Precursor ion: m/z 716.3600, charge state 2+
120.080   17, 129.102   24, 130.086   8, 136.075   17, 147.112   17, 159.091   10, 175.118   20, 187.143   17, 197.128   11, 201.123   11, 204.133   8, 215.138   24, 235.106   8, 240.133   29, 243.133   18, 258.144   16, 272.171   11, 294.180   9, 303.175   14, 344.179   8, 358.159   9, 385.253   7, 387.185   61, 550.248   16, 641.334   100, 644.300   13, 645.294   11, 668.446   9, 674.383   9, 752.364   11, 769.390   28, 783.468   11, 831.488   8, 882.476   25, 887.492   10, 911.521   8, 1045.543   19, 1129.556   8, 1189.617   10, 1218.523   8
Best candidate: (+43.01)-TIEYLQPNPASR, 0.99
Mods: carbamylation on the N-terminus
Formula: C62H98N18O21
Calculated monoisotopic mass: 1430.7154 Da
Precursor mass error: -6.9 ppm
Explained intensity: 57%
Precursor neutral mass: 1430.705 Da
Order not fixed by the main ion series: T1-I2, P7-S11
Fragment matches: 136.075 -> immonium Y; 175.118 -> y(1); 215.138 -> internal-IE-CO; 240.133 -> b(2)-H2O; 243.133 -> internal-IE; 258.144 -> b(2); 387.185 -> b(3); 550.248 -> b(4); 641.334 -> y(6); 752.364 -> y(7)-NH3; 769.390 -> y(7); 882.476 -> y(8); 1045.543 -> y(9)

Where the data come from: The sample was taken from Homo sapiens. Conditions of this sample: run type: fraction series; strain: HEK293; material: cells; dose: 1 mg peptide; fraction: 01. Digest: trypsin. Fragmentation mode: HCD.